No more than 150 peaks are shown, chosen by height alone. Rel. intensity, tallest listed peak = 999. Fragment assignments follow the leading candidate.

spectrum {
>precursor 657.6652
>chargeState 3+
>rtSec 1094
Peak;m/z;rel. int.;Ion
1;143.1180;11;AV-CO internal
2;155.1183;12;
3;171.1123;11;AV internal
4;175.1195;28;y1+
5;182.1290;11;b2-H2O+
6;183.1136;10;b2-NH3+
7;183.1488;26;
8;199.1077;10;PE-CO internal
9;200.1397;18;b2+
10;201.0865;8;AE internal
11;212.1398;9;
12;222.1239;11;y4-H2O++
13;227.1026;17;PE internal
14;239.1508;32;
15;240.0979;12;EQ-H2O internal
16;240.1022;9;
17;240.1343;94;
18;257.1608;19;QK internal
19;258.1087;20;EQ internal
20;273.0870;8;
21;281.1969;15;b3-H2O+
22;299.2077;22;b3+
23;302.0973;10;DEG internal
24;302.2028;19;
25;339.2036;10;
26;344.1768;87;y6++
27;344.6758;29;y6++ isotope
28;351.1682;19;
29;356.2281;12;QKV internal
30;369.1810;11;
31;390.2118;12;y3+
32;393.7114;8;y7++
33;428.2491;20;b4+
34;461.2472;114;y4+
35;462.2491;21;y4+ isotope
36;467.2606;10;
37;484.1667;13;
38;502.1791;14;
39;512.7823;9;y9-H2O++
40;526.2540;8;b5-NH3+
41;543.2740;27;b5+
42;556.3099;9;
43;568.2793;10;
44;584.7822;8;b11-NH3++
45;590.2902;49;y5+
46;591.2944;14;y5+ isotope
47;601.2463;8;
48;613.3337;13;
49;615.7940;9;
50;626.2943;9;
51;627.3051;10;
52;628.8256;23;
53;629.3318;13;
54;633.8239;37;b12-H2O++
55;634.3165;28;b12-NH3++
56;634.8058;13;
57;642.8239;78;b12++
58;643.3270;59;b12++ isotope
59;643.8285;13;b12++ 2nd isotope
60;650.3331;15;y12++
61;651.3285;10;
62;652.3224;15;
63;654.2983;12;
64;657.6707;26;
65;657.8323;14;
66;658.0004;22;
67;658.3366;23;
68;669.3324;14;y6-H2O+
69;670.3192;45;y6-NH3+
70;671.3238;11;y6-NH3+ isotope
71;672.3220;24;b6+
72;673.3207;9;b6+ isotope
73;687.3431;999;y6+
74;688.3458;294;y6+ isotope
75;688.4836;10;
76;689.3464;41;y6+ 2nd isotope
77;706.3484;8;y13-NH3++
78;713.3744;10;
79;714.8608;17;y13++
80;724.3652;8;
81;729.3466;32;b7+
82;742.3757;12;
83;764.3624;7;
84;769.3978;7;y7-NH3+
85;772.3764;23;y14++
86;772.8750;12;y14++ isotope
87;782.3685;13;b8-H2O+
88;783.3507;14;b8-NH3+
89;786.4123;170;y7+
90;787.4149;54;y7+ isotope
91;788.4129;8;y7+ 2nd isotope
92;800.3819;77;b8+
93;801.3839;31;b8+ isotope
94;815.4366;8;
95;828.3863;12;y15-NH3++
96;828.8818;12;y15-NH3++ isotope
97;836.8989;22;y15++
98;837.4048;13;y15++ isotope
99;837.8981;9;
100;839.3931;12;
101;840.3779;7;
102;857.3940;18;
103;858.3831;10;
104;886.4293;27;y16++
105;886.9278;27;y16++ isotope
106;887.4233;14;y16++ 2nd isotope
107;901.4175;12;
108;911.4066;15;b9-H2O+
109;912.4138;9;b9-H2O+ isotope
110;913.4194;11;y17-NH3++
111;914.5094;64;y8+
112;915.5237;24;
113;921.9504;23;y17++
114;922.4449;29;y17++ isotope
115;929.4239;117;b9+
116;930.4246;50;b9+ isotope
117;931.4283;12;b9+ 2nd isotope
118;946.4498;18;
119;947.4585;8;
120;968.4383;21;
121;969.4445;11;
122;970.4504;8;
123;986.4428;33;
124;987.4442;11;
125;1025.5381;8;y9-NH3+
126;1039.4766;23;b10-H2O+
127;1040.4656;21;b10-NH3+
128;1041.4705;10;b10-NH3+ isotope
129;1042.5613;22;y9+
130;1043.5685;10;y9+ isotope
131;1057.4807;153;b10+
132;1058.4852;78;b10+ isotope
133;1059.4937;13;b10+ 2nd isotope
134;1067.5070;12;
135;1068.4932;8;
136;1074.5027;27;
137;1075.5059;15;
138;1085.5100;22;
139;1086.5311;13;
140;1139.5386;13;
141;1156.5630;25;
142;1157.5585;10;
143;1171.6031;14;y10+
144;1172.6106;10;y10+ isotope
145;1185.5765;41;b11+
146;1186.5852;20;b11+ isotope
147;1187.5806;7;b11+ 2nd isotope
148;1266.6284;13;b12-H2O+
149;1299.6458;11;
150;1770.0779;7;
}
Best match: KAVEDEGAEQKVPEATNR - confident
Calculated monoisotopic mass: 1969.9705 Da; Matched intensity: 80%; Cleavages seen: 16 of 17; Neutral mass: 1969.974 Da; Order taken from the database: T16-N17

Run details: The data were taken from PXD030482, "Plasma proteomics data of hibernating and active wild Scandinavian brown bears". The sample comes from Ursus arctos arctos. Plasma proteomics of wild subadult Scandinavian brown bears sampled during hibernation (winter) and in the active state (summer). Paired winter and summer samples from the same bears allow identification of proteins linked to hibernation physiology. Sample details: material: blood plasma (EDTA); extract: 50K MWCO filter permeate. The protease used was trypsin. The fragmentation method was HCD, and the measurements were made on Q Exactive HF.